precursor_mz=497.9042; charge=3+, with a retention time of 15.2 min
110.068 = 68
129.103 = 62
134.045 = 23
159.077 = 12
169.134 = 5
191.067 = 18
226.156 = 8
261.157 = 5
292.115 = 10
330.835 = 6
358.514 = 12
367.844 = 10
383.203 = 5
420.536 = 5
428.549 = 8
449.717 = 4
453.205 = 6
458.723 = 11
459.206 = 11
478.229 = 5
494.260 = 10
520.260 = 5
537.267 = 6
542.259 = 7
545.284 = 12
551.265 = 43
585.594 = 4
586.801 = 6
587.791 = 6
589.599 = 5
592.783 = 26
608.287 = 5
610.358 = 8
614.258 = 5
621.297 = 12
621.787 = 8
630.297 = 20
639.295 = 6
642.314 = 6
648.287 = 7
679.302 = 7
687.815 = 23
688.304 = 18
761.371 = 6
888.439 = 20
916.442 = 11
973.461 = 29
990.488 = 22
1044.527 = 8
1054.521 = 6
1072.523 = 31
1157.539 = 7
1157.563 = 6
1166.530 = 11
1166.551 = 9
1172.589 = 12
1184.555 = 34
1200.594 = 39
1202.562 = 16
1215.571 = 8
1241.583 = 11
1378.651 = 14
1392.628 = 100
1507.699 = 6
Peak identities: 134.045 (y1 +D), 191.067 (y2 +G), 292.115 (y3 +T), 614.258 (y6 +HGQ), 1166.530 (y11), 648.287 (y12++ +E), 1392.628 (y13 +P), 1072.523 (b10), 1200.594 (b11 +Q), 639.295 (y12-H2O++), 687.815 (y13-H2O++), 688.304 (y13-NH3++), 1054.521 (b10-H2O), 642.314 (b12-H2O++), 169.134 (a2), 1172.589 (a11), 383.203 (int(PER)), 520.260 (int(PERH))
Candidate: VPERHGTTHGQTGD (prob. 99%)
Mods: none | Elemental formula: C60H94N22O23 | Calculated mass: 1490.6862 Da | Bond coverage: 8 of 13 | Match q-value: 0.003 | Protein match: Filaggrin-2 (FLG2, Q5D862) | Precursor neutral mass: 1490.691 Da

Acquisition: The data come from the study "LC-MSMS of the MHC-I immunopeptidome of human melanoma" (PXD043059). Sample species: Homo sapiens. The sample: extract: MHC class I immunoprecipitated peptides. No protease was used to prepare these peptides. Recorded on orbitrap.